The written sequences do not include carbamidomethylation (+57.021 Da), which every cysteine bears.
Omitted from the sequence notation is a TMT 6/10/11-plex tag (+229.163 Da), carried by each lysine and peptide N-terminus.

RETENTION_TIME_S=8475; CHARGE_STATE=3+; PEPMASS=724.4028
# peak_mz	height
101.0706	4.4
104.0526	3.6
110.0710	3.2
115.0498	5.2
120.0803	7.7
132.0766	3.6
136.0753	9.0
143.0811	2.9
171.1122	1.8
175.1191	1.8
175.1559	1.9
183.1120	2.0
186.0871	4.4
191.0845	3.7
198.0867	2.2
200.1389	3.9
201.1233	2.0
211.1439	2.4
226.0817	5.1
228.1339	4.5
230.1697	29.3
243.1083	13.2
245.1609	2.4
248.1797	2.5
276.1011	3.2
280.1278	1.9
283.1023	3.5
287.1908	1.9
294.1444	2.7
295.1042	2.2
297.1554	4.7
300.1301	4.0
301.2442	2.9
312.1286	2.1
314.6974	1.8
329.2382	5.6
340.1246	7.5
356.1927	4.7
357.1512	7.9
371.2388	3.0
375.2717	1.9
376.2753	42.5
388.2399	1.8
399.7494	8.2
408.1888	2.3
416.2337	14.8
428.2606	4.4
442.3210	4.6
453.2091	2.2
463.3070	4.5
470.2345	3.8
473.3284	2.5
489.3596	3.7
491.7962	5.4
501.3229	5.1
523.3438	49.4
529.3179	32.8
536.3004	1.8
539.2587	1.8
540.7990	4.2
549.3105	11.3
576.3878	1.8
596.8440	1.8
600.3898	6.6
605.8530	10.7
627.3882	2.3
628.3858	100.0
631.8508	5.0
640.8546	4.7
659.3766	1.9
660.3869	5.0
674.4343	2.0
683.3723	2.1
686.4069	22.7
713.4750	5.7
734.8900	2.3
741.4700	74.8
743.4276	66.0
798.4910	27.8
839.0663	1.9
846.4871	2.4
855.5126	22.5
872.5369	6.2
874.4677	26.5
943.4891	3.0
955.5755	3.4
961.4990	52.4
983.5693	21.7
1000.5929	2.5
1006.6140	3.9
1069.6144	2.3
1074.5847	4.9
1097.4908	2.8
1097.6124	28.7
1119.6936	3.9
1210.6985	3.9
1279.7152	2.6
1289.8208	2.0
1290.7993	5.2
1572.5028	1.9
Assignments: {"101.0706": "immonium Q", "104.0526": "immonium M", "115.0498": "GG internal", "120.0803": "immonium F", "136.0753": "immonium Y", "171.1122": "IG internal", "183.1120": "IS-H2O internal", "186.0871": "GQ internal", "200.1389": "NI-CO internal", "201.1233": "IS internal", "228.1339": "NI internal", "230.1697": "cleaved tag", "243.1083": "QN internal", "276.1011": "SMG internal", "287.1908": "b1", "300.1301": "GQN internal", "356.1927": "QNI internal", "357.1512": "GGQN internal", "376.2753": "y1", "388.2399": "a2", "416.2337": "b2", "501.3229": "a3", "523.3438": "y2", "529.3179": "b3", "600.3898": "a4", "628.3858": "b4", "686.4069": "y3", "713.4750": "a5", "741.4700": "b5", "743.4276": "y4", "798.4910": "b6", "855.5126": "b7", "874.4677": "y5", "943.4891": "y6-H2O", "955.5755": "a8", "961.4990": "y6", "983.5693": "b8", "1069.6144": "a9", "1074.5847": "y7", "1097.6124": "b9", "1210.6985": "b10", "1279.7152": "b11-H2O"}
Best match: GEIVIGGQNISMGYFK - 99%
Error: +0.2 ppm | Explained intensity: 78% | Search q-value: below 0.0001

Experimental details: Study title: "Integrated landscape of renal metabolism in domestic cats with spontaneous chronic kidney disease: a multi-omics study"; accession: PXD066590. Biological source: Felis catus. Recorded for this sample: material: kidney cortex. Peptides were generated by digestion with trypsin. The measurements were made on Orbitrap Fusion Lumos.